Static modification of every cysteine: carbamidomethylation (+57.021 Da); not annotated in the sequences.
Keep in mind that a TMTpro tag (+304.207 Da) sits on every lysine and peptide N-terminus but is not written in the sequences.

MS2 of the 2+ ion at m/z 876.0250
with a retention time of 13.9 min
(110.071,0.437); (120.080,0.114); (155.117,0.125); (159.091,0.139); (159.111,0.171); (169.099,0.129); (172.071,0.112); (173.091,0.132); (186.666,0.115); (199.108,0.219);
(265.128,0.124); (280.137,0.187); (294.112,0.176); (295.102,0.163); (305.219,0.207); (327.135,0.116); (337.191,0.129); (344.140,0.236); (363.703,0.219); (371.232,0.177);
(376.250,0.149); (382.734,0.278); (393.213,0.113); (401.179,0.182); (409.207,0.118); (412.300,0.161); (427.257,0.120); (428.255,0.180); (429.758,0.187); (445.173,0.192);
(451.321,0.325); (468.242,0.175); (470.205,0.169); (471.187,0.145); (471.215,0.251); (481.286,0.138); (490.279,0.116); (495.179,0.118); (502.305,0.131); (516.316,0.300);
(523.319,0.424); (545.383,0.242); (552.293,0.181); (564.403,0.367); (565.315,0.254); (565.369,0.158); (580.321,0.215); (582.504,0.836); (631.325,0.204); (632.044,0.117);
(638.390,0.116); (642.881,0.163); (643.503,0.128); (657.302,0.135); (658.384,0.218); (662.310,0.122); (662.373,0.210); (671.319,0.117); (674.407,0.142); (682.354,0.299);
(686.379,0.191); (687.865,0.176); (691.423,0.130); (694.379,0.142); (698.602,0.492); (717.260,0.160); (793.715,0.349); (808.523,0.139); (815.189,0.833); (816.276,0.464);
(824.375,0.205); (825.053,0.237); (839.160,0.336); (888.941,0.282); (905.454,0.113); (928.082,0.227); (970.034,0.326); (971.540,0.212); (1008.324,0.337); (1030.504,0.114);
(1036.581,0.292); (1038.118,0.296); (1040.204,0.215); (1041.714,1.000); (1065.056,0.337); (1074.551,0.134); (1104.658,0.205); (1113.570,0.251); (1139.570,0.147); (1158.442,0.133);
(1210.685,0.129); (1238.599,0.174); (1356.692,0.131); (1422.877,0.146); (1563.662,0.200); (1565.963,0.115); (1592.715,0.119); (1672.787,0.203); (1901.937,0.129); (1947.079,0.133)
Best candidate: AFYLGSMLIK (high)
PTMs: only the fixed ones | Formula: C71[13C]14H137N13[15N]4O19S | Theoretical neutral mass: 1750.0348 Da | Intensity explained: 10% | Cleavages seen: 7 of 9 | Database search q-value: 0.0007 | Protein match: Ankyrin repeat and sterile alpha motif domain-containing protein 1B (ANKS1B, Q7Z6G8) | Location: 1064-1073 | Taxon: Homo sapiens | Order taken from the database: L4-S6
Ions assigned:
  120.08 imm. F
  376.25 b1
  451.32 y1
  523.32 b2
  564.40 y2
  658.38 a3
  686.38 b3
  808.52 y4
  1074.55 b7

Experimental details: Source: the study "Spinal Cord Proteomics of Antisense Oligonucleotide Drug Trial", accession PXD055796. Sampled organism(s): Homo sapiens. Sample details: run type: fraction series; material: spinal cord tissue; extract: high-pH reversed-phase peptide fraction; fraction: 55. The digesting enzyme was trypsin. MS/MS on Orbitrap Astral, fragmentation by HCD.